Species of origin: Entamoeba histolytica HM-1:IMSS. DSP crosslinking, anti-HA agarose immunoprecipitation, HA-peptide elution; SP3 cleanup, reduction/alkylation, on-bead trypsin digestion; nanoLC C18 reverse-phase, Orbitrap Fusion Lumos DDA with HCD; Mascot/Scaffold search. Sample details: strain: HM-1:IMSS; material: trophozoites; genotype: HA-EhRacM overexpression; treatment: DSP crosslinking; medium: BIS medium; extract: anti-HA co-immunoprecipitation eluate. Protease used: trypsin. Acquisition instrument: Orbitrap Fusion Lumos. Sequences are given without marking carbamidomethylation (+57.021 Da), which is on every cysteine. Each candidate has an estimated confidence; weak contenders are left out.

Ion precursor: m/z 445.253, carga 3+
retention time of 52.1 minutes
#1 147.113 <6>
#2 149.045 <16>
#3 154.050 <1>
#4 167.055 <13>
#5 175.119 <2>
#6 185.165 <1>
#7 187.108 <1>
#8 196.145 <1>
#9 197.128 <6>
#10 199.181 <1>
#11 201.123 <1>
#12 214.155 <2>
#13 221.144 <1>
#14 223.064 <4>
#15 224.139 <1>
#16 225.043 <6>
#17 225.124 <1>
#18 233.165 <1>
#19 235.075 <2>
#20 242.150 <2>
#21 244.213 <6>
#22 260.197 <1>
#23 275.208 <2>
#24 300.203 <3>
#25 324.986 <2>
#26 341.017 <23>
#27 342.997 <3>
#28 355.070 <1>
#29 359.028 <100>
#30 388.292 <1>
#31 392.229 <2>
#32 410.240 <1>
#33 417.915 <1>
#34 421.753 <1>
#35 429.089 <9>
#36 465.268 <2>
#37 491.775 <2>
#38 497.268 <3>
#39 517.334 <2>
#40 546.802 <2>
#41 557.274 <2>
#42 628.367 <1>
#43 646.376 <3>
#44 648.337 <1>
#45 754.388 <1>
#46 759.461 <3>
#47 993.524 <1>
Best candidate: QLVSM[+15.9949]LEELKK [0.90]
Modified residues: oxidation on M5 | Calculated monoisotopic mass: 1332.7323 Da | Share of listed intensity explained: 15% | Bonds covered: 8 of 10 | Source protein: Chitinase domain-containing protein 1 (EHI_001880, C4M5K2) | Species: Entamoeba histolytica | Neutral mass: 1332.737 Da | Residues the ladder does not order: Q1-L2, S4-M5
Annotated peaks: 147.113 y1; 214.155 a2; 224.139 b2-H2O; 225.124 b2-NH3; 242.150 b2; 275.208 y2; 388.292 y3; 410.240 b4-H2O; 465.268 y8-CH4SO^2; 497.268 y8^2; 517.334 y4; 546.802 y9^2; 557.274 b5-H2O; 628.367 y5-H2O; 646.376 y5; 759.461 y6; 993.524 y8